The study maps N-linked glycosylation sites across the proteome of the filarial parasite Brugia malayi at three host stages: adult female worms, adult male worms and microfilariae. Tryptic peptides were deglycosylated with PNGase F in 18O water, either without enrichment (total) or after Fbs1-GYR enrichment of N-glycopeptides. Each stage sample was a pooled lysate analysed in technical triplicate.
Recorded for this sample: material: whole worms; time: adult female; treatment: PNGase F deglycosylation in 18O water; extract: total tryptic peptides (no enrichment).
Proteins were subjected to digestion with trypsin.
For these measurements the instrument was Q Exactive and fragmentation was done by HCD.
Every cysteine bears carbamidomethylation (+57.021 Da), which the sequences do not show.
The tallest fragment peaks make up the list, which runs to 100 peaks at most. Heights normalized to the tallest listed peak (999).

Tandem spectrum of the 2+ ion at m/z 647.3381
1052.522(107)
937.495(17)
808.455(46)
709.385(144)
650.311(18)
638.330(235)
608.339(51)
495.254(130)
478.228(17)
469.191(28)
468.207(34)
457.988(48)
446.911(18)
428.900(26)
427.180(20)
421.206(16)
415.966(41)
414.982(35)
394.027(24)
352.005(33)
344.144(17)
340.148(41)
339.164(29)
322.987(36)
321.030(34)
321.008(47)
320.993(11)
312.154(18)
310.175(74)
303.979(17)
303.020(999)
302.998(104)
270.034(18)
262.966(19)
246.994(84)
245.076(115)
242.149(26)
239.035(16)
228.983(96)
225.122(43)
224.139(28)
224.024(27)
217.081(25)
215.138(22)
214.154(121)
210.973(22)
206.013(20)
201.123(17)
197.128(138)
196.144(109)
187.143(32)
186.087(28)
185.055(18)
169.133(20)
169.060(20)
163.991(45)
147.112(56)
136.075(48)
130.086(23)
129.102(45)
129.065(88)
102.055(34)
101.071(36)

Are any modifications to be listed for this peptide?
No, there is none to report.

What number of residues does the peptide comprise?
Peptide length = 11 residues.

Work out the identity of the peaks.
y1 +K = 147.112, y2 +Y = 310.175, y4 +GQ = 495.254, y5 +I = 608.339, y6 +T = 709.385, y7 +V = 808.455, y8 +E = 937.495, y9 +D = 1052.522, b2 +QI = 242.149, y1-H2O = 129.102, y1-NH3 = 130.086, y3-NH3 = 421.206, y4-NH3 = 478.228, b2-H2O = 224.139, b2-NH3 = 225.122, b3-H2O = 339.164, b3-NH3 = 340.148, b4-H2O = 468.207, b4-NH3 = 469.191, a1 = 101.071, a2 = 214.154, precursor-H2O^2 = 638.330, DEV internal = 344.144, imm(E) = 102.055, imm(Y) = 136.075

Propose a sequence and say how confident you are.
* QIDEVTIGQYK | near certain